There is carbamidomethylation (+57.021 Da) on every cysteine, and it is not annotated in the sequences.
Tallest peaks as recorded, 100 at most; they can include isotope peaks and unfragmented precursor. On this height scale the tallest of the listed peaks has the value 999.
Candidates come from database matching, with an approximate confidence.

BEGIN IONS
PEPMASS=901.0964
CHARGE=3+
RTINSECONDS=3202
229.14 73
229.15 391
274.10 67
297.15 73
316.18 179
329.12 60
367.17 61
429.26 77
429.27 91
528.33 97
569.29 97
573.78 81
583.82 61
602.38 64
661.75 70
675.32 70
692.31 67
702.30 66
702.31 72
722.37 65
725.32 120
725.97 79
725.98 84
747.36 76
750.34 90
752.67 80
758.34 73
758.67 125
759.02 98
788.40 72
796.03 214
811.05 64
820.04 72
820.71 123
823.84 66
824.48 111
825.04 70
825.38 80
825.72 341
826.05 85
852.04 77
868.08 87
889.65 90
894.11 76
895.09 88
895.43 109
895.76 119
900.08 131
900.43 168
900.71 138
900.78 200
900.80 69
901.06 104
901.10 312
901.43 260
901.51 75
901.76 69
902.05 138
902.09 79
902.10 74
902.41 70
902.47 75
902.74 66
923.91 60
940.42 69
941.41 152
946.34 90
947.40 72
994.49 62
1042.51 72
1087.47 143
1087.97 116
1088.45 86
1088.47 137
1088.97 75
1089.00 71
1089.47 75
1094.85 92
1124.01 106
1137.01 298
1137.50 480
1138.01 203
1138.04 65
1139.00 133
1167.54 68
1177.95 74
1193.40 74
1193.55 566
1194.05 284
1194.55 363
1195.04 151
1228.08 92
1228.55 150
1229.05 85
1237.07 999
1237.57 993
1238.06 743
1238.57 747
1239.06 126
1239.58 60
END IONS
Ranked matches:
- LYAESYERDPSGHDQEPQAVLSPL - 90%
PTMs: none | Elemental formula: C118H177N31O42 | Theoretical neutral mass: 2700.2667 Da | Mass error: +0.2 ppm | Intensity explained: 53% | Bonds covered: 5 of 23 | Protein match: Phosphoglucomutase-like protein 5 (PGM5, Q15124) | Position in protein: 521-544 | Taxon: Homo sapiens | Measured neutral mass: 2700.267 Da | Specificity: one end was not made by the enzyme | Order not fixed by the main ion series: L1-E16, P17-A19, P23-L24
Fragment annotation: 229.15 [y2 +PL] | 316.18 [y3 +S] | 429.27 [y4 +L] | 528.33 [y5 +V] | 824.48 [y8 +PQA] | 1087.47 [b19^2+] | 1137.01 [b20^2+ +V] | 1193.55 [b21^2+ +L] | 1237.07 [b22^2+ +S] | 1228.08 [b22-H2O^2+] | 1228.55 [b22-NH3^2+] | 895.09 [prec-H2O^3+] | 297.15 [int. PQA] | 895.43 [prec-H2O^3+ 13C] | 895.76 [prec-H2O^3+ 13C2] | 1087.97 [b19^2+ 13C] | 1088.47 [b19^2+ 13C2] | 1088.97 [b19^2+ 13C3] | 1137.50 [b20^2+ 13C] | 1138.01 [b20^2+ 13C2] | 1194.05 [b21^2+ 13C] | 1194.55 [b21^2+ 13C2] | 1195.04 [b21^2+ 13C3] | 1229.05 [b22-NH3^2+ 13C] | 1237.57 [b22^2+ 13C] | 1238.06 [b22^2+ 13C2] | 1238.57 [b22^2+ 13C3]

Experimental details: Organism(s): Homo sapiens. Conditions of this sample: material: esophagogastric junction tissue. Digest: trypsin. Instrument used: autoflex.